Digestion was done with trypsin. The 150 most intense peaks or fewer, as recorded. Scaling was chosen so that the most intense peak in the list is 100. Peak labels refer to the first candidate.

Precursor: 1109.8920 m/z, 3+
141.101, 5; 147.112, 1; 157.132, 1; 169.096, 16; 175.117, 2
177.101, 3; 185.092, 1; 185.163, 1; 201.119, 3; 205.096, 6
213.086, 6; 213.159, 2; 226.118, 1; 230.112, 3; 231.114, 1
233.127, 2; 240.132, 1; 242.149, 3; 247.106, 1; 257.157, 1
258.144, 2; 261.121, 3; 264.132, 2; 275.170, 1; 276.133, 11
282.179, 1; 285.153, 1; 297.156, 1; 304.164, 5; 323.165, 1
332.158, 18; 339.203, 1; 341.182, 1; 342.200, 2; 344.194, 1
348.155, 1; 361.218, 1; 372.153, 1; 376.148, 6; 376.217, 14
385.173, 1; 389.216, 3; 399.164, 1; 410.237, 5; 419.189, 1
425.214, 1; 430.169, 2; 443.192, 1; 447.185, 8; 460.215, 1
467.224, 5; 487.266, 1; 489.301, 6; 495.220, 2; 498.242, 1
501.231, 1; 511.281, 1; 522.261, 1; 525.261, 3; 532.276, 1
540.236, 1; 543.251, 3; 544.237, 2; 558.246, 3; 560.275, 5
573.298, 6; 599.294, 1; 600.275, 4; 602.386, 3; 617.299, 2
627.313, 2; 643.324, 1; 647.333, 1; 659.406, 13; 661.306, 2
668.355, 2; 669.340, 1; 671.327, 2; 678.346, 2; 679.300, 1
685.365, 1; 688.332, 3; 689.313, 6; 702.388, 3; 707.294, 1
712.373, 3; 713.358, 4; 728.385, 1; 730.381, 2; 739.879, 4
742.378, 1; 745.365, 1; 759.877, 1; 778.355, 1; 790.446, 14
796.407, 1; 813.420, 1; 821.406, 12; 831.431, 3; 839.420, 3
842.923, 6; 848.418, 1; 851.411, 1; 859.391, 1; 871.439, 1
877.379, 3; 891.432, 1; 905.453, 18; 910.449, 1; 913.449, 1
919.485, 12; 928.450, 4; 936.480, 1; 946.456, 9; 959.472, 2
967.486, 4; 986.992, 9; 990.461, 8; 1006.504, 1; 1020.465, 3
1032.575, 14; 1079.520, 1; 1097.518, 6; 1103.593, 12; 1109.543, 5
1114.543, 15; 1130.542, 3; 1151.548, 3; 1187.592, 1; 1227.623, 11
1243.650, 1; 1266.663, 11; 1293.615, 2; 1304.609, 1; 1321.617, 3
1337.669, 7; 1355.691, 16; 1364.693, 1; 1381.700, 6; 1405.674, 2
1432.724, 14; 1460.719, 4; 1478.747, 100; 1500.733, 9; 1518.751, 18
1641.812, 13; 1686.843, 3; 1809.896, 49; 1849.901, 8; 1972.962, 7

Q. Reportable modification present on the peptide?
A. No, nothing to report.

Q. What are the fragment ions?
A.
m/z 1478.75: y13
m/z 1809.90: y16
m/z 1518.75: b15
m/z 332.16: internal YPA
m/z 905.45: y16^2
m/z 169.10: internal PA
m/z 1355.69: b14
m/z 1114.54: b12
m/z 1032.58: y9
m/z 790.45: y7
m/z 376.22: y3
m/z 659.41: y6
m/z 1641.81: y14
m/z 821.41: y14^2
m/z 919.49: y8
m/z 1103.59: y10
m/z 1266.66: y11
m/z 276.13: b3
m/z 1227.62: b13
m/z 946.46: b10
m/z 986.99: y17^2
m/z 1500.73: b15-H2O
m/z 447.19: internal AYPD
m/z 1849.90: b18
m/z 1972.96: y17
m/z 1337.67: b14-H2O
m/z 489.30: y4
m/z 376.15: internal YPD
m/z 1381.70: y12
m/z 213.09: internal DP
m/z 689.31: internal PDYALE
m/z 1097.52: b12-NH3
m/z 205.10: b2
m/z 573.30: internal PALQY
m/z 410.24: internal PALQ
m/z 560.28: b6
m/z 141.10: internal PA-CO
m/z 928.45: b10-H2O
m/z 600.28: b7-NH3
m/z 1460.72: y13-H2O
m/z 739.88: y13^2
m/z 713.36: b8-NH3
m/z 261.12: internal YP
m/z 543.25: b6-NH3
m/z 177.10: a2
m/z 831.43: b9
m/z 230.11: internal TQ
m/z 389.22: b4
m/z 242.15: internal LQ
m/z 602.39: y5
m/z 712.37: b8-H2O
m/z 1686.84: b17
m/z 702.39: a8
m/z 495.22: internal YPAY
m/z 258.14: y2-NH3
m/z 617.30: b7
m/z 233.13: internal YP-CO
m/z 544.24: internal PAYPD
m/z 730.38: b8
m/z 282.18: internal PAL
m/z 707.29: internal PAYPDY
m/z 147.11: y1
m/z 813.42: b9-H2O
m/z 275.17: y2
m/z 185.09: internal DP-CO
m/z 599.29: b7-H2O
m/z 848.42: y15-NH3^2
m/z 257.16: y2-H2O
m/z 460.22: internal QYPA
m/z 231.11: internal TQ isotope
m/z 385.17: internal TDPA
m/z 285.15: internal IGN

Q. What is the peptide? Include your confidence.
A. GFAIGNGLTDPALQYPAYPDYALEMGLITQK
Confidence: near certain

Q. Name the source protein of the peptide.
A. Serine carboxypeptidase-like 49 (SCPL49, P32826), residues 258 to 288; it is shared, with other genes numbering 1.